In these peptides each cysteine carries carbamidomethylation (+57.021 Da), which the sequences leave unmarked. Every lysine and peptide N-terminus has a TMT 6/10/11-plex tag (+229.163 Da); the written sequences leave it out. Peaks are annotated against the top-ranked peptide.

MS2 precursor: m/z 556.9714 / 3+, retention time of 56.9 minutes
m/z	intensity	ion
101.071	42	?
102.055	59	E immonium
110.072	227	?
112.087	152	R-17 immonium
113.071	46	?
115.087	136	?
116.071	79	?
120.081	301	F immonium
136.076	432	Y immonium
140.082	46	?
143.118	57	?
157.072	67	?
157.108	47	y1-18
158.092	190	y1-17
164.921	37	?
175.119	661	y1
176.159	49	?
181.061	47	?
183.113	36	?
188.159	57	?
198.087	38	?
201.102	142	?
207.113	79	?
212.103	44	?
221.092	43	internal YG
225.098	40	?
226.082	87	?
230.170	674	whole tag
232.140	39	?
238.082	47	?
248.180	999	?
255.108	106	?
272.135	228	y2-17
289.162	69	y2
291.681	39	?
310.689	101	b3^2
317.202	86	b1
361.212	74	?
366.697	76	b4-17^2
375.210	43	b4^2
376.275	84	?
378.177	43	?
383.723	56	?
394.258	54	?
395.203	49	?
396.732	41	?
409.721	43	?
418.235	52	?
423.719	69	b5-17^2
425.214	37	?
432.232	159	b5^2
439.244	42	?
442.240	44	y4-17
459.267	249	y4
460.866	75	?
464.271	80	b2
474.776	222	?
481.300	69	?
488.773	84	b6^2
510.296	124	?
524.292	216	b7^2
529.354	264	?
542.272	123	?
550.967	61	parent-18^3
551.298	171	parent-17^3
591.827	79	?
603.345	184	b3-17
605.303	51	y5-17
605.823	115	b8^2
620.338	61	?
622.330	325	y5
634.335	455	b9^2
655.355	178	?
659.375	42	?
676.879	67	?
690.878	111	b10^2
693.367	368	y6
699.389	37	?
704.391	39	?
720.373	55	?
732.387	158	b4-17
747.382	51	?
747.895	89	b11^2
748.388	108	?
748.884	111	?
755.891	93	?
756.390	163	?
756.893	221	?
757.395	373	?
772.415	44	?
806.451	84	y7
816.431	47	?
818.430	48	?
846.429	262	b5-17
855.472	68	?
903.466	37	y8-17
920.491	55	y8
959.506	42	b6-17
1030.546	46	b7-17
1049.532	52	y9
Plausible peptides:
1) SFRENIAYGLNR, probability 99%
Mods: only the fixed ones
Monoisotopic mass: 1667.8946 Da
Error: -1.4 ppm
Intensity explained: 53%
Cleavages seen: 11 of 11
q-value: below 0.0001
Species: Mus musculus
Stretches of unproven order: none

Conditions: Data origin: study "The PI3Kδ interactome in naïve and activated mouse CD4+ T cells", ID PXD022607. The sample derives from Mus musculus. Sample details: material: CD4+ T cell blasts; extract: streptavidin affinity purification; mixed: p110δ-AviTag vs control pull-down, unstimulated vs TCR-stimulated. The enzyme used for digestion was trypsin. The spectra come from Q Exactive Plus, and fragmentation was by HCD.